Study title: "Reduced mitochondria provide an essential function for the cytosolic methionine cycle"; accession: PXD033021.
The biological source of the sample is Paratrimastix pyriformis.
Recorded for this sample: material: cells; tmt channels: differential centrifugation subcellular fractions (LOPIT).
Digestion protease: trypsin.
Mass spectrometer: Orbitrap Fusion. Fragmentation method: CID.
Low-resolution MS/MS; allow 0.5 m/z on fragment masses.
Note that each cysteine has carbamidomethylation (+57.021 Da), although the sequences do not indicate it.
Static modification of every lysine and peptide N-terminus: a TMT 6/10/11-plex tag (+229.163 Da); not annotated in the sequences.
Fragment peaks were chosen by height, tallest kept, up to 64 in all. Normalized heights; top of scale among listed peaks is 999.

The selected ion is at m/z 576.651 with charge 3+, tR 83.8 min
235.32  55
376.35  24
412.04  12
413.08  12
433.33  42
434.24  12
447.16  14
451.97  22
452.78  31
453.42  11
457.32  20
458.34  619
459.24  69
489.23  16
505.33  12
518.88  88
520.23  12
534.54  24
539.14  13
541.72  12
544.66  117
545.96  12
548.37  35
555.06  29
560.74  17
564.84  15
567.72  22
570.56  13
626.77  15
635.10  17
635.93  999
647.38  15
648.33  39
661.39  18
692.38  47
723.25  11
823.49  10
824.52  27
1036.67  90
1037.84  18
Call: IDPHPDYLDGK
Probability correct: 99%
Formula: C73[13C]8H124N16[15N]2O23
Explained intensity: 81%
Species: Paratrimastix pyriformis
Order taken from the database: I1-D2, P3-H4, P5-D6
Ions assigned:
235.32  55 "?"
376.35  24 "y1"
412.04  12 "?"
413.08  12 "?"
433.33  42 "y2"
434.24  12 "y2 isotope"
447.16  14 "?"
451.97  22 "?"
452.78  31 "b6++"
453.42  11 "?"
457.32  20 "?"
458.34  619 "b2"
459.24  69 "b2 isotope"
489.23  16 "?"
505.33  12 "?"
518.88  88 "y7++"
520.23  12 "?"
534.54  24 "b7++"
539.14  13 "?"
541.72  12 "?"
544.66  117 "?"
545.96  12 "?"
548.37  35 "y3"
555.06  29 "?"
560.74  17 "?"
564.84  15 "?"
567.72  22 "?"
570.56  13 "?"
626.77  15 "?"
635.10  17 "?"
635.93  999 "y9++"
647.38  15 "?"
648.33  39 "b9++"
661.39  18 "?"
692.38  47 "b4"
723.25  11 "?"
823.49  10 "?"
824.52  27 "y5"
1036.67  90 "y7"
1037.84  18 "y7 isotope"